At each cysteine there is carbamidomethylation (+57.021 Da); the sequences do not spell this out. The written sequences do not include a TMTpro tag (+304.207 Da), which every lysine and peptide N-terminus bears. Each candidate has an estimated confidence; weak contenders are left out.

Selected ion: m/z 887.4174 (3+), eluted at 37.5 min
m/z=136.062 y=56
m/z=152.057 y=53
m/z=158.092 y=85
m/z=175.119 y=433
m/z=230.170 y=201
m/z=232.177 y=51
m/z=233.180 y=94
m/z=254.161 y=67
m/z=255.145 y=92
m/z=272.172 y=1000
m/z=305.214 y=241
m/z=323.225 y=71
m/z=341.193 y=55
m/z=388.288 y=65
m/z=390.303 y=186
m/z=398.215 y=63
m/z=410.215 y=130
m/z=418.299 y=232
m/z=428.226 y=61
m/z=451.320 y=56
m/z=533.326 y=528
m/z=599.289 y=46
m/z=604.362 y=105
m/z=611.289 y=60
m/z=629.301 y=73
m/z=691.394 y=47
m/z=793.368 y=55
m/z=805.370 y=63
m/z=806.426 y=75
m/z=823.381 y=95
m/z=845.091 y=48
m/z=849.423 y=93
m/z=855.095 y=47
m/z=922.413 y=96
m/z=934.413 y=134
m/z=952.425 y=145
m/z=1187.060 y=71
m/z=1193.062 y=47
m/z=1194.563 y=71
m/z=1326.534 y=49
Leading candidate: IDASKNEEDEGHSNSS(ph)PR
Estimated probability: 0.95
Modifications: phosphorylation on S16
Precursor error: -2.6 ppm
Share of listed intensity explained: 66%
Bonds covered: 6 of 17
From protein: Heterogeneous nuclear ribonucleoprotein D0 (Hnrnpd, Q60668)
Residues: 68-85
Residues whose order the peaks leave open: K5-S16
Identified fragments:
158.092,y1-NH3
175.119,y1
254.161,y2-H2O
255.145,y2-NH3
272.172,y2
305.214,cleaved tag
341.193,y3-H3PO4
390.303,a1
418.299,b1
428.226,y4-H3PO4
533.326,b2
604.362,b3
629.301,y6-H3PO4
691.394,b4
823.381,y8-H3PO4
952.425,y9-H3PO4

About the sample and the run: Source species: Mus musculus. Sample details: run type: fraction series; material: leukemia cells from xenograft; health: CRLF2-rearranged Ph-like B-cell acute lymphoblastic leukemia; treatment: ruxolitinib in vivo; extract: TiO2 phosphopeptide enrichment; mixed channels: ruxolitinib 0, 3, 7, 28, 56 days in two xenograft models; fraction: 20. enzyme=trypsin. Precursors were fragmented using HCD; instrument: Q Exactive HF.